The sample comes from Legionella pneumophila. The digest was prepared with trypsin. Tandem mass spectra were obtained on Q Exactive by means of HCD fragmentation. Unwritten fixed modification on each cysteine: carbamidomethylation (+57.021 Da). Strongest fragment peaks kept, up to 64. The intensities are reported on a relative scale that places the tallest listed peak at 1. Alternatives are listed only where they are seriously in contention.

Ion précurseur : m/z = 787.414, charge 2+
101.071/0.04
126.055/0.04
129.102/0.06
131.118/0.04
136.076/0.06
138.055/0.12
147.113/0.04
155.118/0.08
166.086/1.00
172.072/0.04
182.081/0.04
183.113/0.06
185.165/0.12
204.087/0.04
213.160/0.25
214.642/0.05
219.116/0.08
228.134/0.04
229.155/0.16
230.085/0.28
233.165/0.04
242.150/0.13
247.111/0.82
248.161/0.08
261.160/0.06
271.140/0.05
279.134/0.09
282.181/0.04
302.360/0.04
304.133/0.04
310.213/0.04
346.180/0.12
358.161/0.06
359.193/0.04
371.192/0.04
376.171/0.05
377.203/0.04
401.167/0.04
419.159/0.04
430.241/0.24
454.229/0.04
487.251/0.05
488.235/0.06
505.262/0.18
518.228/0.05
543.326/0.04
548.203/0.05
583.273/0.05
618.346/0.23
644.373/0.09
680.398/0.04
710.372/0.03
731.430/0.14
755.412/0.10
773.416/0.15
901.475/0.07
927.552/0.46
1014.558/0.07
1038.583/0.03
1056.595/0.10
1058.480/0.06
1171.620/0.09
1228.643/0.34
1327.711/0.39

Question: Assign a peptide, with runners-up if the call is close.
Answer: VM[Oxidation]VGDEPVIIQQ[Deamidated]TK
Posterior probability: 98%

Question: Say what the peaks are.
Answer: y1 = 147.113, y2 = 248.161, y3 = 377.203, y4 = 505.262, y5 = 618.346, y6 = 731.430, y8 = 927.552, y9 = 1056.595, y10 = 1171.620, y11 = 1228.643, y12 = 1327.711, b2 = 247.111, b3 = 346.180, b5 = 518.228, y1-H2O = 129.102, y3-H2O = 359.193, y4-H2O = 487.251, y4-NH3 = 488.235, y9-H2O = 1038.583, b2-CH4SO = 183.113, b3-CH4SO = 282.181, b5-CH4SO = 454.229, b6-CH4SO = 583.273, a2 = 219.116, precursor-CH4SO^2 = 755.412, VI-CO internal = 185.165, VI internal = 213.160, IQ internal = 242.150, M[Oxidation]VG internal = 304.133, PVI internal = 310.213, IQQ[Deamidated] internal = 371.192, VGDE internal = 401.167, M[Oxidation]VGD internal = 419.159, PVIIQQ[Deamidated] internal = 680.398, imm. Q = 101.071

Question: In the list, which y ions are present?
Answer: y1, y2, y3, y4, y5, y6, y8, y9, y10, y11 and y12.

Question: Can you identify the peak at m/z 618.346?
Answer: You are looking at y5 at m/z 618.346, which corresponds to the last 5 residues (IQQTK), charge 1+.

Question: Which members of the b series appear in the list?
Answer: b2, b3 and b5.

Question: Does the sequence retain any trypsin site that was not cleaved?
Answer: No site was missed.